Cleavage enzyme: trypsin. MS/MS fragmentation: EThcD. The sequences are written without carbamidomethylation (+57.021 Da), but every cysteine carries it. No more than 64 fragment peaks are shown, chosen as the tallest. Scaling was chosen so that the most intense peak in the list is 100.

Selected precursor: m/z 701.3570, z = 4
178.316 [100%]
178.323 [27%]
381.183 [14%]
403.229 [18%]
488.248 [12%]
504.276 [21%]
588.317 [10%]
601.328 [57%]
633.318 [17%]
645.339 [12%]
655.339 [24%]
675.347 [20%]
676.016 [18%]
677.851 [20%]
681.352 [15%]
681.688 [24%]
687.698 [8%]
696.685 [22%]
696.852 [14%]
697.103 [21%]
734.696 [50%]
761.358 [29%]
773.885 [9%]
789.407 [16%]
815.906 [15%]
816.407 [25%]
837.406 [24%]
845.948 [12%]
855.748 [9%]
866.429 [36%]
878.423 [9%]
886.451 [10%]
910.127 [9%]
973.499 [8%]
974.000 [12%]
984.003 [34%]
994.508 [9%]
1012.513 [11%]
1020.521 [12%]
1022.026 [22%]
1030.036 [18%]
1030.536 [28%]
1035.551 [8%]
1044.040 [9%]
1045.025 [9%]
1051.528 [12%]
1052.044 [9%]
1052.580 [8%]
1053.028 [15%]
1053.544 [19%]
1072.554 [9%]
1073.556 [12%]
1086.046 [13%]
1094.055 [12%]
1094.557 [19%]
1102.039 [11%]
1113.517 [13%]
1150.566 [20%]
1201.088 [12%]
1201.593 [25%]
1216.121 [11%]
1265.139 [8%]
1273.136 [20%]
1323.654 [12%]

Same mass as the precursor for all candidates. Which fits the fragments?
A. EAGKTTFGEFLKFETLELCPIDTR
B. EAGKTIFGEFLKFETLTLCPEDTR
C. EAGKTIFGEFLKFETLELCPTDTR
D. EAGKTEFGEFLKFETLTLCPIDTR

Candidate D.

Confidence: 99%
Peaks accounted for: 504.28 (y4); 601.33 (y5); 761.36 (y6); 381.18 (y6++); 488.25 (y8++); 1020.52 (y17++); 1094.06 (y18++); 1072.55 (z9); 789.41 (z13++); 845.95 (z14++); 984.00 (z16++); 1012.51 (z17++); 675.35 (z17+++); 1086.05 (z18++); 1150.57 (z19++); 1201.09 (z20++); 1265.14 (z21++); 886.45 (z23+++); 681.35 (b18+++); 734.70 (b19+++); 403.23 (c4); 633.32 (c6); 837.41 (c8); 1113.52 (c10); 677.85 (c12++); 815.91 (c14++); 866.43 (c15++); 973.50 (c17++); 1030.04 (c18++); 1073.56 (z9+H); 696.85 (prec-H2O++++); 697.10 (prec-NH3++++); 681.69 (b18+++ isotope); 816.41 (c14++ isotope); 974.00 (c17++ isotope); 1030.54 (c18++ isotope); 1094.56 (y18++ isotope); 1201.59 (z20++ isotope)